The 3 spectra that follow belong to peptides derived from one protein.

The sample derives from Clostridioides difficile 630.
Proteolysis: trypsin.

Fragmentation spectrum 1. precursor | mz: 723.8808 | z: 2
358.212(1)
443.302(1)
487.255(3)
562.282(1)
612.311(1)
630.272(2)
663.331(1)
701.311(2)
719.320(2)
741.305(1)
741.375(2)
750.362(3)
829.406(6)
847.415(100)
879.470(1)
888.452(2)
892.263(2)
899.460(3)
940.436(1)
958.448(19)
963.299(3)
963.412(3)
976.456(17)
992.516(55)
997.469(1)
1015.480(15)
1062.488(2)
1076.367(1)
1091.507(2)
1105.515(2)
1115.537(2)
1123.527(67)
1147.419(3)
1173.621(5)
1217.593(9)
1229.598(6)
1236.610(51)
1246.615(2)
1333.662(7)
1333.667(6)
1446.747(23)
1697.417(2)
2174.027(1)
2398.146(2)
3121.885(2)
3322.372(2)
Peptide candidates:
* IPLFEPSTSQEAK: 99%
Ions assigned: 847.415 -> y8; 1123.527 -> y10; 1236.610 -> y11; 1446.747 -> parent; 958.448 -> y9-H2O; 976.456 -> y9; 1333.662 -> y12; 829.406 -> y8-H2O; 1229.598 -> b11; 487.255 -> int. PLFE; 750.362 -> y7; 1105.515 -> y10-H2O; 630.272 -> int. PSTSQE; 663.331 -> y6; 358.212 -> int. PLF; 562.282 -> y5

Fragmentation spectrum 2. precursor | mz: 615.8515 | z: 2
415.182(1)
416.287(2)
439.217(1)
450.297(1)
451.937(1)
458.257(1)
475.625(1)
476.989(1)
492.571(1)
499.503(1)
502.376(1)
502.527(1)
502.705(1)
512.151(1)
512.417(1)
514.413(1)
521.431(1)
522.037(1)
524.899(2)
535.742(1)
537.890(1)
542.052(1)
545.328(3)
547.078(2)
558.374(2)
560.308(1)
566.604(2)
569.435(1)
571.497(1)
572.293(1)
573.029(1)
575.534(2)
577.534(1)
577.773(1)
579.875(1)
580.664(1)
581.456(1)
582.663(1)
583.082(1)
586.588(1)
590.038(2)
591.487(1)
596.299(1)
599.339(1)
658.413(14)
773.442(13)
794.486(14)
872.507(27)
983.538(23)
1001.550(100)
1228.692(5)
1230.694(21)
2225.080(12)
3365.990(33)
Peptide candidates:
* TKEVDIEGLVK: 99%
Ions assigned: 1001.550 -> y9; 872.507 -> y8; 983.538 -> y9-H2O; 1230.694 -> parent; 658.413 -> y6; 773.442 -> y7; 545.328 -> y5; 416.287 -> y4; 458.257 -> b4; 415.182 -> int. DIEG

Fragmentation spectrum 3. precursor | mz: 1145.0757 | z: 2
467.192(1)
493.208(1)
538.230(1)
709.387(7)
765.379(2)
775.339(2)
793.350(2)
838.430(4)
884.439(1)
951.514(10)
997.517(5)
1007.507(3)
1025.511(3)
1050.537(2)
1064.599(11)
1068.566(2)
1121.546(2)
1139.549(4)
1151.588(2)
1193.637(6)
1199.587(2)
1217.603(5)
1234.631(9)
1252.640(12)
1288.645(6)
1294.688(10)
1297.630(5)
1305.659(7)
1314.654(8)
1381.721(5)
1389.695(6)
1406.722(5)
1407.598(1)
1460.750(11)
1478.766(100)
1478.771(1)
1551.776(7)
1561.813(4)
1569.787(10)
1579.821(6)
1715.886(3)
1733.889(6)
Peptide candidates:
* YASAYPGTPSTEILENIATYK: 98%
Ions assigned: 1460.750 -> y13-H2O; 1064.599 -> y9; 1294.688 -> y11; 951.514 -> y8; 709.387 -> y6; 1579.821 -> y14; 1193.637 -> y10; 1733.889 -> y16; 1381.721 -> y12; 1561.813 -> y14-H2O; 838.430 -> y7; 1715.886 -> y16-H2O; 793.350 -> b8-H2O; 538.230 -> b5-H2O; 1478.771 -> y13

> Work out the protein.
Indolepyruvate oxidoreductase subunit IorA (iorA, Q181W5).

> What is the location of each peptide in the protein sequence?
YASAYPGTPSTEILENIATYK (22-42), IPLFEPSTSQEAK (126-138), TKEVDIEGLVK (466-476).

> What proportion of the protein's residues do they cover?
Coverage 8% (45/595 residues).